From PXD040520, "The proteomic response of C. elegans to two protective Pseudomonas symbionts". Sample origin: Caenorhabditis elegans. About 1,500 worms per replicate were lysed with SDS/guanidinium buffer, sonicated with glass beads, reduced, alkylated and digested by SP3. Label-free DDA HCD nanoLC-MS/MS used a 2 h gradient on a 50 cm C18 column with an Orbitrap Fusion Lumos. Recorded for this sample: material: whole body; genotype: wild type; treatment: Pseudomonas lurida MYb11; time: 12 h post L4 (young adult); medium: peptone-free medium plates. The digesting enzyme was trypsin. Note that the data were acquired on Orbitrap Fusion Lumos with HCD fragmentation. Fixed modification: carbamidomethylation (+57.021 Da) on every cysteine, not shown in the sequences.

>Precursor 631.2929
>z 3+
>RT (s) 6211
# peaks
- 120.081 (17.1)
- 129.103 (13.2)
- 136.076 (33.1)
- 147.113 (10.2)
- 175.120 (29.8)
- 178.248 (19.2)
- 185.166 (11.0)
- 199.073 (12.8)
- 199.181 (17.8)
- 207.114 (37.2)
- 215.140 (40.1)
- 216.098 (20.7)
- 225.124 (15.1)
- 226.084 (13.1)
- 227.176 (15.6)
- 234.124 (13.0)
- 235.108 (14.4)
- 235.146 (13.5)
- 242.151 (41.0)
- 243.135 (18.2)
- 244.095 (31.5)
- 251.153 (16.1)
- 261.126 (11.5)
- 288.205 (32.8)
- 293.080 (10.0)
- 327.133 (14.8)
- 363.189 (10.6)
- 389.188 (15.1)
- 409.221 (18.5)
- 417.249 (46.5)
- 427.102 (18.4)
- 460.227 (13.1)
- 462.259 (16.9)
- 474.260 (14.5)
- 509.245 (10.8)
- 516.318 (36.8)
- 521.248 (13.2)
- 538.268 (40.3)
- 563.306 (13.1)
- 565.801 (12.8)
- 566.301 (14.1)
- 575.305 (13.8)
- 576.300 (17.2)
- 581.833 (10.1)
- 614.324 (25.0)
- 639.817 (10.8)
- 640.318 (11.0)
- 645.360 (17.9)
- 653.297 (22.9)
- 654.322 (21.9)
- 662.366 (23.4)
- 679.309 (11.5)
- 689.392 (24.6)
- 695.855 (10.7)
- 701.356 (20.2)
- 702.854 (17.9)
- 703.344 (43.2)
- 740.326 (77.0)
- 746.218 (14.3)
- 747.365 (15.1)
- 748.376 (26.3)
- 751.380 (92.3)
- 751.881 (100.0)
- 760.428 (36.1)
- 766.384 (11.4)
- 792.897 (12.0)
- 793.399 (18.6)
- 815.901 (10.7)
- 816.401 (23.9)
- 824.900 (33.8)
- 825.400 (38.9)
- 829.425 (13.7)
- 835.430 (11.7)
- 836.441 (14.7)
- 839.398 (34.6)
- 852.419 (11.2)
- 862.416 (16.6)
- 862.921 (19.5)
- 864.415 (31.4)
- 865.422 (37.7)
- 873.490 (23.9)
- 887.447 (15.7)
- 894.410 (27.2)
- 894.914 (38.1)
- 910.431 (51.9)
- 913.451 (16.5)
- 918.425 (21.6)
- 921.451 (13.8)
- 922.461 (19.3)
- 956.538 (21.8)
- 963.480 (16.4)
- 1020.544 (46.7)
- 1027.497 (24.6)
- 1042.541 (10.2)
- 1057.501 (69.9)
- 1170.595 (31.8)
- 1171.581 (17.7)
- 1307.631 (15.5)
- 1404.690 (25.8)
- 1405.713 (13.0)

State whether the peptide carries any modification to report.
The answer is yes: oxidation on M3.

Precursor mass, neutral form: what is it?
1890.857 Da, the result of (m/z minus 1.00728) times 3.

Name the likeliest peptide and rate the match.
{"NEM(ox)PPHLFAVSDEAYR": "99%"}

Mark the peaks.
- 751.881: y13^2 13C
- 751.380: y13^2
- 740.326: y6
- 1057.501: y9
- 910.431: y8
- 538.268: y4
- 825.400: y14^2 13C
- 839.398: y7
- 824.900: y14^2
- 136.076: Imm-Y
- 1170.595: y10
- 244.095: b2
- 175.120: y1
- 1404.690: y12
- 653.297: y5
- 654.322: y11^2
- 216.098: a2
- 793.399: y14-CH4SO^2 13C
- 409.221: y3
- 702.854: y12^2
- 120.081: Imm-F
- 1307.631: y11
- 327.133: b3-CH4SO
- 226.084: b2-H2O
- 792.897: y14-CH4SO^2
- 261.126: y4-NH3^2
- 815.901: y14-H2O^2

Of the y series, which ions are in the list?
y1, y3, y4, y5, y6, y7, y8, y9, y10, y11, y12, y13 and y14.

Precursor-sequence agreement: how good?
The error is -0.1 ppm, given a calculated m/z of 631.2930.